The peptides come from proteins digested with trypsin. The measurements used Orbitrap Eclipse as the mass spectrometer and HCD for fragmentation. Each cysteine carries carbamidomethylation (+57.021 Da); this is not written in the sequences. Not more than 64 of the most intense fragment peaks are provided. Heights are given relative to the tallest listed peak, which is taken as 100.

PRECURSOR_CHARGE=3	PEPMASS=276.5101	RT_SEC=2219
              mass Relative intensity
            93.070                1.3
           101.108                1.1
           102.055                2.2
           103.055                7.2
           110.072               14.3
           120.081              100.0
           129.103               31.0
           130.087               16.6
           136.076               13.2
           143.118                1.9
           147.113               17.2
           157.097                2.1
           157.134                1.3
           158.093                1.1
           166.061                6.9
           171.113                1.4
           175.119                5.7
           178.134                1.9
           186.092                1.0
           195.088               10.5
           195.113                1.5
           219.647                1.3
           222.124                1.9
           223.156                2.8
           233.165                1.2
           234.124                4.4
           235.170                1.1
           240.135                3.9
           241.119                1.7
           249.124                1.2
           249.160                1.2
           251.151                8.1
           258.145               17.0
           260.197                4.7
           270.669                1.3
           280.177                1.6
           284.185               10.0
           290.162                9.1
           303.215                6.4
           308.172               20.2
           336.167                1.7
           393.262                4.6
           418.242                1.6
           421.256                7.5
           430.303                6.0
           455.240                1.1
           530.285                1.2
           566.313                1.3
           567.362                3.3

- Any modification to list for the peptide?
  No, none.

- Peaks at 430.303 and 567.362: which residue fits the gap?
  The spacing of 137.059 matches histidine (H), whose residue mass is 137.059.

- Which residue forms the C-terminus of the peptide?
  K, lysine.

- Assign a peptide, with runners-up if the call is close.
  FIHGLIK
Est. probability: 0.99
Other contenders: none close

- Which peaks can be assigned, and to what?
  147.11 y1; 260.20 y2; 430.30 y4; 567.36 y5; 284.19 y5 2+; 455.24 b4; 129.10 y1-H2O; 130.09 y1-NH3; 233.17 a2; 143.12 internal-GL-CO; 171.11 internal-GL; 195.09 internal-HG; 223.16 internal-IH-CO; 251.15 internal-IH; 308.17 internal-IHG; 421.26 internal-IHGL; 101.11 imm(K); 110.07 imm(H); 120.08 imm(F)

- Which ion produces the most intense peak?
  The ion imm(F) gives the peak at m/z 120.081; it corresponds to the immonium ion of phenylalanine.

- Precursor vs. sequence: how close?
  Using the theoretical m/z of 276.5094, one obtains an error of +2.4 ppm.

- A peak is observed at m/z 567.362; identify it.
  Assignment for m/z 567.362: y5, i.e. the last 5 residues (HGLIK), charge 1+.

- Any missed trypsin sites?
  There are none.